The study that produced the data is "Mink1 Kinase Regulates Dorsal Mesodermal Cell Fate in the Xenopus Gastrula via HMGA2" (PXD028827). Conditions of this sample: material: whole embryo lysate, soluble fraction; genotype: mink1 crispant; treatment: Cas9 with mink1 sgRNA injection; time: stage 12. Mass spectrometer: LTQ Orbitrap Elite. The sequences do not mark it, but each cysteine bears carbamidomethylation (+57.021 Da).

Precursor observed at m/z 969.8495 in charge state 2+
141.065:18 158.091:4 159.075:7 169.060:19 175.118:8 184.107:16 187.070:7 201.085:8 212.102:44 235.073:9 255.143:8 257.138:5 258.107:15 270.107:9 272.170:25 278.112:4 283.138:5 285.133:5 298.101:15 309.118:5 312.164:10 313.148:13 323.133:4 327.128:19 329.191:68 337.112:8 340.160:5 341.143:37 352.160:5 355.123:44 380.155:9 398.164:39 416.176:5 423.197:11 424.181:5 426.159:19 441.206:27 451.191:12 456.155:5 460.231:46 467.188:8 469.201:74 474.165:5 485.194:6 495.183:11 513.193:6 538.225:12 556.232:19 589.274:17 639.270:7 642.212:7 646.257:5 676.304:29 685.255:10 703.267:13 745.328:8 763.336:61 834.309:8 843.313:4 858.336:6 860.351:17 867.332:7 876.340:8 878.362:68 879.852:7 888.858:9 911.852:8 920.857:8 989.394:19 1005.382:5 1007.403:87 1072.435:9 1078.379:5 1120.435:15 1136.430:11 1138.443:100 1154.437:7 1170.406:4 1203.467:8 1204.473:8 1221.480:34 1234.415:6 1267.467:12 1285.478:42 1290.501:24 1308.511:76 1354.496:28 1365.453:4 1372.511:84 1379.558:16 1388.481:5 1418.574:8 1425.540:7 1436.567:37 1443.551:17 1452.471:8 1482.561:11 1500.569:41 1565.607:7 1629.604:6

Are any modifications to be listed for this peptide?
Yes. Modification list: phosphorylation on S2 and oxidation on M8.

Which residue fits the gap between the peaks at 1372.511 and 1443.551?
The observed gap, 71.040, agrees with the residue mass of alanine (A), 71.037.

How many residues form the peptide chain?
The peptide has 18 residues.

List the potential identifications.
AS(+79.97)AEGASM(+15.99)MEDSSEMGPR - 0.95

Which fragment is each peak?
y1 +R 175.118
y2 +P 272.170
y3 +G 329.191
y4 +M 460.231
y5 +E 589.274
y6 +S 676.304
y7 +S 763.336
y8 +D 878.362
y9 +E 1007.403
y10 +M 1138.443
y11 +M(+15.99) 1285.478
y12 +S 1372.511
y13 +A 1443.551
y14 +G 1500.569
y15 +E 1629.604
y1-NH3 158.091
y2-NH3 255.143
y3-NH3 312.164
y7-H2O 745.328
y8-H2O 860.351
y9-H2O 989.394
y10-H2O 1120.435
y11-CH4SO 1221.480
y11-H2O 1267.467
y12-CH4SO 1308.511
y12-H2O 1354.496
y13-CH4SO 1379.558
y13-H2O 1425.540
y14-CH4SO 1436.567
y14-H2O 1482.561
y15-CH4SO 1565.607
b2-H3PO4 141.065
b3-H3PO4 212.102
b4-H3PO4 341.143
b5-H3PO4 398.164
b6-H3PO4 469.201
b7-H3PO4 556.232
b8-H3PO4 703.267
b9-H3PO4 834.309
b11-H3PO4 1078.379
prec-H3PO4²⁺ 920.857
int. AS 159.075
int. EG-H2O 169.060
int. EG 187.070
int. AE 201.085
int. SM(+15.99) 235.073
int. AEG 258.107

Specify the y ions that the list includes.
y1, y2, y3, y4, y5, y6, y7, y8, y9, y10, y11, y12, y13, y14 and y15.

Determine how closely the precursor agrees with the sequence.
Theory gives m/z 969.8494; the error is then +0.1 ppm.